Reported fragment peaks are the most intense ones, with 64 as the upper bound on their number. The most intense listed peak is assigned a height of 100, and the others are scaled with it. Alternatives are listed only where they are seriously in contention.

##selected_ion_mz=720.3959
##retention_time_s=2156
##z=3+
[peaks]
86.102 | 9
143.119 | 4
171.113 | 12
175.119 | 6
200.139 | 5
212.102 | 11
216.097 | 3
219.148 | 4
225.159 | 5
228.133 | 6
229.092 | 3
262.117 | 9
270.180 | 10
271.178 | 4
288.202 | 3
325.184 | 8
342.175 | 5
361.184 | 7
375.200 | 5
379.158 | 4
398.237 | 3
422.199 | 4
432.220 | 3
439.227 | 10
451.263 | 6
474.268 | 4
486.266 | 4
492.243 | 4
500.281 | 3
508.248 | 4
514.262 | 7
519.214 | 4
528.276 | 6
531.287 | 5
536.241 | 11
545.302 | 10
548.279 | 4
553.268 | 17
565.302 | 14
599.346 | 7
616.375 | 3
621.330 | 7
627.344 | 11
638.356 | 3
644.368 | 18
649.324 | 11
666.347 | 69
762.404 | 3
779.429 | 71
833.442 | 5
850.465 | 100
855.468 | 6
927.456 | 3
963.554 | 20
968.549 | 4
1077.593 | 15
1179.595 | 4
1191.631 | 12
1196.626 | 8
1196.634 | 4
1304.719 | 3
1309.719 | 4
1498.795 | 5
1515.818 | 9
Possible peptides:
- VAVFNLPNLNNLAITNYIR 50%
- VAVFNLPNLNNLAITNYLR 50%
Leucine and isoleucine cannot be told apart here.
Observed mass: 2158.166 Da
Fragment assignments for the first candidate: y1 at 175.119, y2 at 288.202, y3 at 451.263, y4 at 565.302, y5 at 666.347, y6 at 779.429, y7 at 850.465, y8 at 963.554, y9 at 1077.593, y10 at 1191.631, y11 at 1304.719, y13 at 1515.818, b2 at 171.113, b3 at 270.180, b5 at 531.287, b6 at 644.368, b8 at 855.468, b9 at 968.549, b11 at 1196.634, b12 at 1309.719, y2-NH3 at 271.178, y4-NH3 at 548.279, y5-NH3 at 649.324, y6-NH3 at 762.404, y7-NH3 at 833.442, y13-NH3 at 1498.795, b5-NH3 at 514.262, b6-NH3 at 627.344, b11-NH3 at 1179.595, a2 at 143.119, a6 at 616.375, internal NL-CO at 200.139, internal PN at 212.102, internal TN at 216.097, internal NL at 228.133, internal NN at 229.092, internal FN at 262.117, internal NLP at 325.184, internal NLN at 342.175, internal VFN at 361.184, internal FNL at 375.200, internal TNY at 379.158, internal AVFN at 432.220, internal NLPN at 439.227, internal VFNL at 474.268, internal ITNY at 492.243, internal PNLNN at 553.268

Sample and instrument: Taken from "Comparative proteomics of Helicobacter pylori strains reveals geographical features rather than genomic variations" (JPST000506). Cleavage enzyme: trypsin.